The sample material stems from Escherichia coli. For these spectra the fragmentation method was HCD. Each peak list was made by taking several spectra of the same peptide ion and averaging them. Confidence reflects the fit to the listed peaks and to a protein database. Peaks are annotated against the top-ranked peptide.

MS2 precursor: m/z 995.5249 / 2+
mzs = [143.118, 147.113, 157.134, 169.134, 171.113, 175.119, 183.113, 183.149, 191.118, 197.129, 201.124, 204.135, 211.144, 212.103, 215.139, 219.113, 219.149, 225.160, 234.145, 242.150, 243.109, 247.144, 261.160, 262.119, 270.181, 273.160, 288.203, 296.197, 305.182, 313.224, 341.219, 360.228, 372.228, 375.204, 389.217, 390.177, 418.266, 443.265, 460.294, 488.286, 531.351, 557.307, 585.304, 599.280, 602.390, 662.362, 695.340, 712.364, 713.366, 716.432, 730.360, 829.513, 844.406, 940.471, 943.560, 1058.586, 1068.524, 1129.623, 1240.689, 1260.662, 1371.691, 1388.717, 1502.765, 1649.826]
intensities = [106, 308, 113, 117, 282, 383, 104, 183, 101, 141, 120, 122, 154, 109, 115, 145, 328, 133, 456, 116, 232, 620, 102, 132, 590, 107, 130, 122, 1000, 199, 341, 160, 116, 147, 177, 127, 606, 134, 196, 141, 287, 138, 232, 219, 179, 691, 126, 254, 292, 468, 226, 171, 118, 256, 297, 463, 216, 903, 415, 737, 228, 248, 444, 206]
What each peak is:
mz,ion
305.18,y3
1129.62,y11
1260.66,y12
418.27,y4
270.18,b3
716.43,y7
1058.59,y10
234.15,y2
1502.77,y14
341.22,b4
147.11,y1
943.56,y9
713.37,b7-NH3
531.35,y5
171.11,b2
243.11,NQ internal
585.30,b6-NH3
1649.83,y15
313.22,a4
460.29,a5
602.39,y6
829.51,y8
375.20,GVAF internal
219.11,AF internal
488.29,b5
262.12,FN internal
390.18,FNQ internal
844.41,b8-NH3
143.12,a2
191.12,AF-CO internal
Peptide: LGVAFNQMADNINALIASK, probability 0.99
PTMs: none
Bonds covered: 16 of 18
Protein match: Sensor protein RstB (rstB, P18392)
Position in protein: 194-212
Organism: Escherichia coli
Residues whose order the peaks leave open: L1-G2, N6-Q7